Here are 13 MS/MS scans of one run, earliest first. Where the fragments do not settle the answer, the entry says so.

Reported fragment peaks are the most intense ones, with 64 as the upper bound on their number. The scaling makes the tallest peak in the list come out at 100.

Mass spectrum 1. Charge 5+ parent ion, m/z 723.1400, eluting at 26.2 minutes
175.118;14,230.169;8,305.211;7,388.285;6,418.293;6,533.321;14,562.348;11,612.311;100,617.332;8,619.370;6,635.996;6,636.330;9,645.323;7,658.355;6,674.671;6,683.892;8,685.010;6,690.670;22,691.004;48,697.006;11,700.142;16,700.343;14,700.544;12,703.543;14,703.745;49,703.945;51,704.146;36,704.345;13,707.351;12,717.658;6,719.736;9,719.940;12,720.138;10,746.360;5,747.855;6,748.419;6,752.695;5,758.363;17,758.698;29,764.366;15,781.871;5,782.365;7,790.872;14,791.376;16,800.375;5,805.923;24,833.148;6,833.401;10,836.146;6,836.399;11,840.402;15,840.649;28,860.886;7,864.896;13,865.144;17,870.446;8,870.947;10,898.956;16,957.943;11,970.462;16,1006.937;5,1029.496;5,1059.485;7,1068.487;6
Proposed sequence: (tmtpro)-IDASK(tmtpro)NEEDEGHSNSS(ph)PRHSEAATAQR
Confidence: 0.90
Other contenders: none
Mass error: -7.1 ppm
Share of listed intensity explained: 52%
Observed mass: 3610.664 Da
Peak assignments: {"y1+": 175.118, "intact tag": 305.211, "b1+": 418.293, "b2+": 533.321, "b5++": 562.348, "y11++": 612.311, "y6+": 617.332, "b6++": 619.370, "b12+++": 645.323, "b7++": 683.892, "precursor-H3PO4^5": 703.543, "precursor-H3PO4^5 isotope": 703.745, "precursor-H3PO4^5 2nd isotope": 703.945, "precursor-H3PO4^5 3rd isotope": 704.146, "precursor-NH3^5": 719.736, "precursor-NH3^5 isotope": 719.940, "precursor-NH3^5 2nd isotope": 720.138, "y15-H3PO4++": 790.872, "y15-H3PO4++ isotope": 791.376, "b9++": 805.923, "y8+": 833.401, "b10++": 870.446, "b10++ isotope": 870.947, "b11++": 898.956, "y9+": 970.462}

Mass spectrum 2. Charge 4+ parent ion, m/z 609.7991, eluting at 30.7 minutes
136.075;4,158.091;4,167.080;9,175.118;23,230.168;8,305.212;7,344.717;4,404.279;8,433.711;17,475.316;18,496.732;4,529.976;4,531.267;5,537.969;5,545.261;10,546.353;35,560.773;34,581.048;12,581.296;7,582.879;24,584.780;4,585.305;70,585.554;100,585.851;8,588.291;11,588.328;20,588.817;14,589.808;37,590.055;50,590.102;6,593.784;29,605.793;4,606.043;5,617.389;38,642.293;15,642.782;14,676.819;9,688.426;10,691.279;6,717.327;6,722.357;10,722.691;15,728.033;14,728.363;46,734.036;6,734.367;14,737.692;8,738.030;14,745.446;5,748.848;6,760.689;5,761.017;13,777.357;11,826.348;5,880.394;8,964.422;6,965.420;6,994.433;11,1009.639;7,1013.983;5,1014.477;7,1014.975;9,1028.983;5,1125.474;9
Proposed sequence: (tmtpro)-RGS(ph)K(tmtpro)GHMNYEGPGMAR
Confidence: 0.90
Other contenders: none
Mass error: -7.2 ppm
Share of listed intensity explained: 27%
Observed mass: 2435.167 Da
Peak assignments: {"immonium Y": 136.075, "y1-NH3+": 158.091, "y1+": 175.118, "intact tag": 305.212, "y5+": 531.267, "precursor-H3PO4++++": 585.305, "precursor-H3PO4++++ isotope": 585.554, "y6+": 588.291, "y7+": 717.327, "y8+": 880.394, "y9+": 994.433, "y10+": 1125.474}

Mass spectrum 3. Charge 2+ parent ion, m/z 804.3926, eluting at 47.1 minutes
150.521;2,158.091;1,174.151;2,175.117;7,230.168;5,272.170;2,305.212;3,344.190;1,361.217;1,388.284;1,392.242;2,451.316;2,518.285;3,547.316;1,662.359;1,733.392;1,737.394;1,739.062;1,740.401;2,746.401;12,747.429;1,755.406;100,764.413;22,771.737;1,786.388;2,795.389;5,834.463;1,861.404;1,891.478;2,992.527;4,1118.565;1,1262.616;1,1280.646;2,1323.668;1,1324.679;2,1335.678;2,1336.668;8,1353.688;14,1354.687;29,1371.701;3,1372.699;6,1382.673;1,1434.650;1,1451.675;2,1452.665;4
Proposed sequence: (tmtpro)-SGS(ph)TGSSLSVSVR
Confidence: 0.98
Other contenders: none
Mass error: -11.3 ppm
Share of listed intensity explained: 50%
Observed mass: 1606.771 Da
Peak assignments: {"y1-NH3+": 158.091, "y1+": 175.117, "intact tag": 305.212, "y3-NH3+": 344.190, "y3+": 361.217, "b1+": 392.242, "b3-H3PO4+": 518.285, "y5+": 547.316, "y7+": 747.429, "precursor-H3PO4++": 755.406, "precursor-H2O++": 795.389, "y8+": 834.463, "y9+": 891.478, "y10+": 992.527, "y12-H3PO4+": 1118.565}

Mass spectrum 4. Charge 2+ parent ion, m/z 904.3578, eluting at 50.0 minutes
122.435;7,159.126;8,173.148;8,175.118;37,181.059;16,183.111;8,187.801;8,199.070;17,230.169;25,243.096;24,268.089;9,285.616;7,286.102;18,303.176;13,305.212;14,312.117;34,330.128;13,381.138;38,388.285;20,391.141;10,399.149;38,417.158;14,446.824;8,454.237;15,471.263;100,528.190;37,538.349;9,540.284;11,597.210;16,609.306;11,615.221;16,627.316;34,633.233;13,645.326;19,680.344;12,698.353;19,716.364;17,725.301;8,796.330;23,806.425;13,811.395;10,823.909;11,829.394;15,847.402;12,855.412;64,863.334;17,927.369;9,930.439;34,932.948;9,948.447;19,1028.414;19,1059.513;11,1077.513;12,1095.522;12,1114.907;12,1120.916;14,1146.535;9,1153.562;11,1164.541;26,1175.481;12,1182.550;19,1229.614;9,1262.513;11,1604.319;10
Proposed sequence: (ac)-AESSESFTMASS(ph)PAQR
Confidence: 0.98
Other contenders: none
Mass error: -6.7 ppm
Share of listed intensity explained: 53%
Observed mass: 1806.701 Da
Peak assignments: {"y1+": 175.118, "b2+": 243.096, "y2+": 303.176, "b3-H2O+": 312.117, "b3+": 330.128, "internal SSES": 391.141, "b4-H2O+": 399.149, "b4+": 417.158, "y4-NH3+": 454.237, "y4+": 471.263, "b5-H2O+": 528.190, "y5-H3PO4+": 540.284, "b6-H2O+": 615.221, "y6-H3PO4+": 627.316, "b6+": 633.233, "y7-H3PO4+": 698.353, "y7+": 796.330, "y8-H3PO4+": 829.394, "b8-H2O+": 863.334, "y8+": 927.369, "y9-H3PO4+": 930.439, "y9+": 1028.414, "y10-H3PO4+": 1077.513, "y11-H3PO4+": 1164.541, "y10+": 1175.481, "y11+": 1262.513}

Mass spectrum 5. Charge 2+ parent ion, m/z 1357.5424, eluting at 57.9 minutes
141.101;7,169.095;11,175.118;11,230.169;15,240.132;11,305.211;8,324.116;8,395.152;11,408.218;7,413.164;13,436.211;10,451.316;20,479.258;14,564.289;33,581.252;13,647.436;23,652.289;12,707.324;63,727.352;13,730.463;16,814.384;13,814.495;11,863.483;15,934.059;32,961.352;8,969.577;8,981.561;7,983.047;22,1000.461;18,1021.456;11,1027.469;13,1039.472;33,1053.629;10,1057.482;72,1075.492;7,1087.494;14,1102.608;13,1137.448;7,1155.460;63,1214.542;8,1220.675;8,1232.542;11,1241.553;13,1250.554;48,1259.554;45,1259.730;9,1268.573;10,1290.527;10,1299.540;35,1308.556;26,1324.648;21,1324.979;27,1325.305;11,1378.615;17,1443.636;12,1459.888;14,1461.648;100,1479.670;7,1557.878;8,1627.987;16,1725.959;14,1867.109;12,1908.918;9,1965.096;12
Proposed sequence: (tmtpro)-GSDYSWSYQT(ph)PPSS(ph)PSSSSSR
Confidence: 0.85
Other contenders: (tmtpro)-GSDYSWSYQT(ph)PPS(ph)SPSSSSSR (confidence 0.15)
Mass error: -7.5 ppm
Share of listed intensity explained: 45%
Observed mass: 2713.070 Da
Peak assignments (top candidate): {"y1+": 175.118, "intact tag": 305.211, "y4+": 436.211, "b3+": 564.289, "y7+": 707.324, "b4+": 727.352, "b5+": 814.384, "y9+": 961.352, "b6+": 1000.461, "y11-H3PO4+": 1057.482, "b7+": 1087.494, "y11-H2O+": 1137.448, "y11+": 1155.460, "b8-H2O+": 1232.542, "b8+": 1250.554, "precursor-H3PO4++": 1308.556, "b9+": 1378.615, "b10-H3PO4+": 1461.648}

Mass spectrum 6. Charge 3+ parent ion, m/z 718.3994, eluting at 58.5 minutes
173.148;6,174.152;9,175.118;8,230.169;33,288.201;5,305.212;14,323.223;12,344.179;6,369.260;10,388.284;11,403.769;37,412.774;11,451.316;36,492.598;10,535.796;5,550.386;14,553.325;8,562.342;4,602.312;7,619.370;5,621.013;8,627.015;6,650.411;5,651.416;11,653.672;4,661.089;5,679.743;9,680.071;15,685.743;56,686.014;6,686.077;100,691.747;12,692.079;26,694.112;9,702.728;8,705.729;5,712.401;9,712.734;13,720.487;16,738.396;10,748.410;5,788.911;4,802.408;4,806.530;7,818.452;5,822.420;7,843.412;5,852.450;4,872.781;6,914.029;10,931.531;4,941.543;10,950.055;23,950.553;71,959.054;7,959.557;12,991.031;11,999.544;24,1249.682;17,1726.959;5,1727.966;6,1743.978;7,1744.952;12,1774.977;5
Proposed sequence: (tmtpro)-K(tmtpro)S(ph)PSDTEGLVK(tmtpro)
Confidence: 0.99
Other contenders: none
Mass error: -9.2 ppm
Share of listed intensity explained: 41%
Observed mass: 2152.176 Da
Peak assignments: {"intact tag": 305.212, "b1++": 369.260, "b2-H3PO4++": 403.769, "y1+": 451.316, "b4-H2O++": 535.796, "y2+": 550.386, "b5-H3PO4++": 553.325, "b5++": 602.312, "precursor-H3PO4+++": 685.743, "precursor-H3PO4+++ isotope": 686.077, "precursor-H2O+++": 712.401, "precursor-H2O+++ isotope": 712.734, "y4+": 720.487, "b9++": 802.408, "b2-H3PO4+": 806.530, "y9+": 1249.682}

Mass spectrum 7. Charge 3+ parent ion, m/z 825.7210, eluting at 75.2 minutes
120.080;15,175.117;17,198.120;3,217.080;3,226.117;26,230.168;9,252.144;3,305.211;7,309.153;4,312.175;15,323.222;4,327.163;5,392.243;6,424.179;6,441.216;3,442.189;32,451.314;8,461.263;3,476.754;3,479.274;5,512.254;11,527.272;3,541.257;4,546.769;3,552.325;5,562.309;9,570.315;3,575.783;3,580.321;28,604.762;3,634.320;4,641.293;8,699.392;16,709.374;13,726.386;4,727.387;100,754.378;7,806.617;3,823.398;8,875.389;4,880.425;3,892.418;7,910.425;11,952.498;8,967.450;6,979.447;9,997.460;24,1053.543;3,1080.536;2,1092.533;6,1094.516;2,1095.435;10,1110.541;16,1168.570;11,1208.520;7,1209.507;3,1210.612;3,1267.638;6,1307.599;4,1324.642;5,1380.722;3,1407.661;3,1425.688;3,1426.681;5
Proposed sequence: (tmtpro)-SSTFPQTDVLSSS(ph)LEAEHR
Confidence: 0.90
Other contenders: (tmtpro)-SSTFPQTDVLSS(ph)SLEAEHR (confidence 0.10)
Mass error: -9.7 ppm
Share of listed intensity explained: 82%
Observed mass: 2474.141 Da
Peak assignments (top candidate): {"immonium F": 120.080, "y1+": 175.117, "internal PQ-CO": 198.120, "internal TD": 217.080, "internal PQ": 226.117, "intact tag": 305.211, "internal PQT-H2O": 309.153, "y2+": 312.175, "internal PQT": 327.163, "b1+": 392.243, "y3+": 441.216, "internal PQTD": 442.189, "b2-H2O+": 461.263, "b2+": 479.274, "y4+": 512.254, "internal PQTDV": 541.257, "a3+": 552.325, "b3-H2O+": 562.309, "b3+": 580.321, "y10++": 604.762, "y5+": 641.293, "a4+": 699.392, "b4-H2O+": 709.374, "b4+": 727.387, "y6+": 754.378, "y7-H3PO4+": 823.398, "y8-H3PO4+": 910.425, "b6+": 952.498, "y9-H3PO4+": 997.460, "b7+": 1053.543, "y9+": 1095.435, "y10-H3PO4+": 1110.541, "b8+": 1168.570, "y10+": 1208.520, "b9+": 1267.638, "y11+": 1307.599, "y12-H3PO4+": 1324.642, "b10+": 1380.722, "y13-H3PO4+": 1425.688, "y13-H3PO4+ isotope": 1426.681}

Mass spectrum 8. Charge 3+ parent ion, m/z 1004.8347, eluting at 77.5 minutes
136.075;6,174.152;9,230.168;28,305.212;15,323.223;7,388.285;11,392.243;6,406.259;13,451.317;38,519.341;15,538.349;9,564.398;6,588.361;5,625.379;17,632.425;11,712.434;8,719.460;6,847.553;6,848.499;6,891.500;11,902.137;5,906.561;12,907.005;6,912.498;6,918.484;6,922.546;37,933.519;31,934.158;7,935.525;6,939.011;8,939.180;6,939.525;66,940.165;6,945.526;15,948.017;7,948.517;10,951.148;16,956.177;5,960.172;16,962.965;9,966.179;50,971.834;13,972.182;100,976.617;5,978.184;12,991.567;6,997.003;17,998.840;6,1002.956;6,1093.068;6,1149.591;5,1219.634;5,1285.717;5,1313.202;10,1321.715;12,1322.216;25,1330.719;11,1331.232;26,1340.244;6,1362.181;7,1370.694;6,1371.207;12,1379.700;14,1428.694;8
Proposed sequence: (tmtpro)-TLLSESS(ph)SQSSK(tmtpro)S(ph)PSLSSK(tmtpro)
Confidence: 0.65
Other contenders: (tmtpro)-TLLSESSS(ph)QSSK(tmtpro)S(ph)PSLSSK(tmtpro) (confidence 0.15); (tmtpro)-TLLSESSSQSS(ph)K(tmtpro)S(ph)PSLSSK(tmtpro) (confidence 0.05); (tmtpro)-TLLSES(ph)SSQSSK(tmtpro)S(ph)PSLSSK(tmtpro) (confidence 0.05)
Observed mass: 3011.482 Da
Peak assignments (top candidate): {"intact tag": 305.212, "b1+": 406.259, "y1+": 451.317, "b2+": 519.341, "y2+": 538.349, "y3+": 625.379, "b3+": 632.425, "y8-H3PO4++": 712.434, "b4+": 719.460, "b5+": 848.499, "y12-H3PO4++": 907.005, "y6+": 922.546, "b6+": 935.525, "precursor-H3PO4+++": 972.182, "y7-H3PO4+": 991.567, "b13-H3PO4++": 997.003, "precursor-H2O+++": 998.840, "b9-H3PO4+": 1219.634}

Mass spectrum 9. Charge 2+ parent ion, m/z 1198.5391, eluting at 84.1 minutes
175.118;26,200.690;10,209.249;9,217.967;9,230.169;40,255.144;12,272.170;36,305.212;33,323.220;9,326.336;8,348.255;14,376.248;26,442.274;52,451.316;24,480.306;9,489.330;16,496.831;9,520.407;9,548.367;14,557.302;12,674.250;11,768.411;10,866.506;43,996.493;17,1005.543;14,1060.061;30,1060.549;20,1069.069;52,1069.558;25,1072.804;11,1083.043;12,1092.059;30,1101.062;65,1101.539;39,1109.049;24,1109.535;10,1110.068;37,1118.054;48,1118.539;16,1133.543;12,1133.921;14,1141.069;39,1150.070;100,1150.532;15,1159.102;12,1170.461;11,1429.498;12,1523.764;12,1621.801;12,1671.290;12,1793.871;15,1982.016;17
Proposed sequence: (tmtpro)-AGM(ox)S(ph)SNQSISS(ph)PVLDAVPR
Confidence: 0.35
Other contenders: (tmtpro)-AGM(ox)SS(ph)NQSISS(ph)PVLDAVPR (confidence 0.20); (tmtpro)-AGM(ox)S(ph)SNQSIS(ph)SPVLDAVPR (confidence 0.05); (tmtpro)-AGM(ox)S(ph)SNQS(ph)ISSPVLDAVPR (confidence 0.05)
Observed mass: 2395.064 Da
Peak assignments (top candidate): {"y1+": 175.118, "y2-NH3+": 255.144, "y2+": 272.170, "intact tag": 305.212, "a1+": 348.255, "b1+": 376.248, "y4+": 442.274, "y5+": 557.302, "y8+": 866.506}

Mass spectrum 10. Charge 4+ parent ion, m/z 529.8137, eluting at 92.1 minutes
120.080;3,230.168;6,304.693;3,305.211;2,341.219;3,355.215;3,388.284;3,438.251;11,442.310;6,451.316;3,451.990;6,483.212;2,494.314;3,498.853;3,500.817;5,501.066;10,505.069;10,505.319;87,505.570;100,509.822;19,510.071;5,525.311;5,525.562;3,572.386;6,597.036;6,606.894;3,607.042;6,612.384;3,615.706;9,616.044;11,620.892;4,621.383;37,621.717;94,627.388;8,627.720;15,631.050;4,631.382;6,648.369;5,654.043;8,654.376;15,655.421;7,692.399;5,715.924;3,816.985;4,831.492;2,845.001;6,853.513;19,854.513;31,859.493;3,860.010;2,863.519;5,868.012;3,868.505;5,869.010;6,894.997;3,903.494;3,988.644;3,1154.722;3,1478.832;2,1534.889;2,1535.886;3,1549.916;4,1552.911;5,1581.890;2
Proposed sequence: (tmtpro)-FRTPS(ph)FLK(tmtpro)K(tmtpro)
Confidence: 0.99
Other contenders: none
Mass error: -8.0 ppm
Share of listed intensity explained: 37%
Observed mass: 2115.226 Da
Peak assignments: {"immonium F": 120.080, "b2++": 304.693, "intact tag": 305.211, "b3++": 355.215, "b5-H3PO4++": 438.251, "y2++": 442.310, "y1+": 451.316, "y3++": 498.853, "precursor-H3PO4++++": 505.319, "precursor-H3PO4++++ isotope": 505.570, "precursor-H2O++++": 525.311, "precursor-NH3++++": 525.562, "y4++": 572.386, "y5-H3PO4++": 606.894, "y6-H3PO4++": 655.421, "b3-NH3+": 692.399}

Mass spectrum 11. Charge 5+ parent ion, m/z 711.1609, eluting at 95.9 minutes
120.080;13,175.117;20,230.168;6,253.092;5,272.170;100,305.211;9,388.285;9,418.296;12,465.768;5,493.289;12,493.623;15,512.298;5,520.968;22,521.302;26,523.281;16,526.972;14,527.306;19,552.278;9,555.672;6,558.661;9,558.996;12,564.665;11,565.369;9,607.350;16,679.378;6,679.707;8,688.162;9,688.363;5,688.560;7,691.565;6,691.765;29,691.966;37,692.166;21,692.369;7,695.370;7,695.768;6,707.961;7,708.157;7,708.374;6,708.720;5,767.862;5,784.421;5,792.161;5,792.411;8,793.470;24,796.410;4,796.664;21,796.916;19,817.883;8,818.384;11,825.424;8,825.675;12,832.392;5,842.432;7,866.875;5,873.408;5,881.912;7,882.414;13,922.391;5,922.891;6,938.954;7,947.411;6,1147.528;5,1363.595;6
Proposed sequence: (tmtpro)-LFLDHDK(tmtpro)TLQTDSIDSFETQRT(ph)PR
Confidence: 0.70
Other contenders: (tmtpro)-LFLDHDK(tmtpro)TLQTDSIDS(ph)FETQRTPR (confidence 0.15); (tmtpro)-LFLDHDK(tmtpro)TLQTDSIDSFET(ph)QRTPR (confidence 0.10)
Observed mass: 3550.768 Da
Peak assignments (top candidate): {"immonium F": 120.080, "y1+": 175.117, "y2+": 272.170, "intact tag": 305.211, "b1+": 418.296, "b5++": 465.768, "b7+++": 493.289, "b7+++ isotope": 493.623, "b6++": 523.281, "b8+++": 526.972, "b8+++ isotope": 527.306, "y9-H3PO4++": 552.278, "b9+++": 564.665, "b10+++": 607.350, "b12+++": 679.378, "b12+++ isotope": 679.707, "precursor-H3PO4^5": 691.565, "b15+++": 784.421, "b4+": 793.470, "y14-H3PO4++": 817.883, "y14-H3PO4++ isotope": 818.384, "y14++": 866.875, "y15-H3PO4++": 881.912, "y15-H3PO4++ isotope": 882.414, "y15-NH3++": 922.391, "y15-NH3++ isotope": 922.891}

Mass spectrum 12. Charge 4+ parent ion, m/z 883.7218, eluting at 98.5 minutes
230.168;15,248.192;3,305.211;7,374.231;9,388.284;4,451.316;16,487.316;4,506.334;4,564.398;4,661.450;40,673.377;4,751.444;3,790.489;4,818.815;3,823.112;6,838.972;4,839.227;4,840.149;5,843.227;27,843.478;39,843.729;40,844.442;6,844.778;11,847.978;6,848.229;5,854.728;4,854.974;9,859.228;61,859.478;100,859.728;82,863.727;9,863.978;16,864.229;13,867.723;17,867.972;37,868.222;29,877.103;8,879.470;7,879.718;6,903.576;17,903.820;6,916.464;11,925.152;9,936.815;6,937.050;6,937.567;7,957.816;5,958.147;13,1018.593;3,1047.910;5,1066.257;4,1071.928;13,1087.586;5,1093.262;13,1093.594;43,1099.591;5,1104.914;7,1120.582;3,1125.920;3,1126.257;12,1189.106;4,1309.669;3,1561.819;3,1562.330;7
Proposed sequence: (tmtpro)-S(ph)LGEQDQM(ox)TLRPPEK(tmtpro)VDLEPLK(tmtpro)
Confidence: 0.90
Other contenders: none
Mass error: -8.4 ppm
Share of listed intensity explained: 55%
Observed mass: 3530.858 Da
Peak assignments: {"intact tag": 305.211, "y1+": 451.316, "b2-H3PO4+": 487.316, "y2+": 564.398, "y3+": 661.450, "b4-H3PO4+": 673.377, "y4+": 790.489, "y16+++": 840.149, "precursor-H3PO4++++": 859.228, "precursor-H3PO4++++ isotope": 859.478, "precursor-H3PO4++++ 2nd isotope": 859.728, "precursor-CH4SO++++": 867.723, "precursor-CH4SO++++ isotope": 867.972, "precursor-CH4SO++++ 2nd isotope": 868.222, "b17+++": 877.103, "precursor-NH3++++": 879.470, "precursor-NH3++++ isotope": 879.718, "y5+": 903.576, "b6-H3PO4+": 916.464, "y11++": 937.050, "b19+++": 957.816, "b19+++ isotope": 958.147, "y6+": 1018.593}

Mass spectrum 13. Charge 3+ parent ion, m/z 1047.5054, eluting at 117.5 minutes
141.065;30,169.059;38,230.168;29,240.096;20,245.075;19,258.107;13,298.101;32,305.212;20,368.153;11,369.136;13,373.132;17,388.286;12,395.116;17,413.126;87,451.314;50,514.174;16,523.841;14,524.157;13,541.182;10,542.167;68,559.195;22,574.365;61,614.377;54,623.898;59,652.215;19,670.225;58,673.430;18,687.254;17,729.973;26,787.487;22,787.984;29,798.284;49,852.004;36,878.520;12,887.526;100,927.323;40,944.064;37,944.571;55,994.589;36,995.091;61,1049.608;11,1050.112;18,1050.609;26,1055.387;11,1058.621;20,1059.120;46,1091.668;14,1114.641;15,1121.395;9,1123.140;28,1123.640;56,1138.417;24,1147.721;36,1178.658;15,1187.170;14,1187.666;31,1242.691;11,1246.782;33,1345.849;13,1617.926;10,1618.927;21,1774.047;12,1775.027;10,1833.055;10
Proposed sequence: (ac)-S(ph)GEDEQQEQTIAEDLVVTK(tmtpro)YK(tmtpro)
Confidence: 0.99
Other contenders: none
Mass error: -16.4 ppm
Share of listed intensity explained: 82%
Observed mass: 3139.494 Da
Peak assignments: {"b2-H3PO4+": 169.059, "internal EQ-H2O": 240.096, "internal ED": 245.075, "internal EQ": 258.107, "b3-H3PO4+": 298.101, "intact tag": 305.212, "internal DEQ": 373.132, "b4-H3PO4+": 413.126, "y1+": 451.314, "y3++": 523.841, "b5-H3PO4+": 542.167, "y4++": 574.365, "y2+": 614.377, "y5++": 623.898, "b6-H3PO4+": 670.225, "y6++": 673.430, "y7++": 729.973, "y8++": 787.487, "y8++ isotope": 787.984, "b7-H3PO4+": 798.284, "y9++": 852.004, "y10-H2O++": 878.520, "y10++": 887.526, "b8-H3PO4+": 927.323, "y11++": 944.064, "y11++ isotope": 944.571, "y12++": 994.589, "y12++ isotope": 995.091, "y13-H2O++": 1049.608, "y13-NH3++": 1050.112, "y13-NH3++ isotope": 1050.609, "b9-H3PO4+": 1055.387, "y13++": 1058.621, "y13++ isotope": 1059.120, "y14++": 1123.140, "y14++ isotope": 1123.640, "y4+": 1147.721, "y15-NH3++": 1178.658, "y15++": 1187.170, "y15++ isotope": 1187.666, "y16-NH3++": 1242.691, "y5+": 1246.782, "y6+": 1345.849, "y10+": 1774.047}

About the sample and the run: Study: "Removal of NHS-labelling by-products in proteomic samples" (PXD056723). Species listed for the study: Homo sapiens and Bos taurus. The study develops a post-labelling treatment to reverse over-labelling of serine, threonine and tyrosine residues by NHS-ester isobaric (TMT) reagents, aiming to improve identification and quantitation. A BSA/casein digest was treated with methanol, ammonium hydroxide, hydroxylamine or methylamine, and TMTpro-labelled Expi293 human cell peptides were quenched with Tris, hydroxylamine or methylamine, then pooled and phospho-enriched to test compatibility with phosphopeptides. Sample conditions: strain: Expi293; material: cell line tryptic peptides; treatment: pooled quench conditions; extract: phosphopeptide enriched (Zr IMAC); pooled channels: Tris, hydroxylamine, methylamine quench. Proteolysis was carried out with trypsin. Note that the data were acquired on Orbitrap Ascend with HCD fragmentation.